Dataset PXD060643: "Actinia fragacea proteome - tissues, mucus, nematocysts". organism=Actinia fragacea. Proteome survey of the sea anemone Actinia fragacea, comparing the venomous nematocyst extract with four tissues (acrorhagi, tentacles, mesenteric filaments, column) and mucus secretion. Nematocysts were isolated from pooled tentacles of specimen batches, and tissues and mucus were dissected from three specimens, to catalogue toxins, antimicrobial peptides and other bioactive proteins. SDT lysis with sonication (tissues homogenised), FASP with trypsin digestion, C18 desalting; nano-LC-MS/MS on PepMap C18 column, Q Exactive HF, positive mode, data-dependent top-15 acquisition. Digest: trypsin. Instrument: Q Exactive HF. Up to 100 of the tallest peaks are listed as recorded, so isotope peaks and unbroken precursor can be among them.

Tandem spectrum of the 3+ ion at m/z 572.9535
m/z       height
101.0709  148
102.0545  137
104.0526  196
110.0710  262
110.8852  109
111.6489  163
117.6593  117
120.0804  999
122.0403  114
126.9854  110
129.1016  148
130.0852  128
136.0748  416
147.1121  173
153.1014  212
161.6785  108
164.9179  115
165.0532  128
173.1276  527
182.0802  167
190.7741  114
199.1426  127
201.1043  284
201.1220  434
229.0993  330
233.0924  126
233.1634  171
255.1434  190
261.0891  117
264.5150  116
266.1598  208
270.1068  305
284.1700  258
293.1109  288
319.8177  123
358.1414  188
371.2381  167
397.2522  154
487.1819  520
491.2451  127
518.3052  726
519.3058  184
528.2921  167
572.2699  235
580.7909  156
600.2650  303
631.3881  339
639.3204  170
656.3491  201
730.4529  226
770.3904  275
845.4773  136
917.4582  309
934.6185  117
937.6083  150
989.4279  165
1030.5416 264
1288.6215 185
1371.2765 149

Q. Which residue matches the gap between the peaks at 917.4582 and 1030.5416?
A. They sit 113.0834 apart, and that matches leucine or isoleucine (L/I) (residue mass 113.0841).

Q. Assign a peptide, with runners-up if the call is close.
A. ISPMEELFNQMLHK 0.99

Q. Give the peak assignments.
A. 101.0709 immonium Q, 102.0545 immonium E, 104.0526 immonium M, 110.0710 immonium H, 120.0804 immonium F, 129.1016 y1-18, 130.0852 y1-17, 147.1121 y1, 173.1276 a2, 201.1220 b2, 266.1598 y2-18, 284.1700 y2, 358.1414 internal PME, 397.2522 y3, 487.1819 internal PMEE, 528.2921 y4, 600.2650 internal PMEEL, 639.3204 y5-17, 656.3491 y5, 770.3904 y6, 917.4582 y7, 1030.5416 y8, 1288.6215 y10

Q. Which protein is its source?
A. Uncharacterized protein LOC116290055 (LOC116290055, A0A6P8HJX8, Actinia tenebrosa), residues 236 to 249.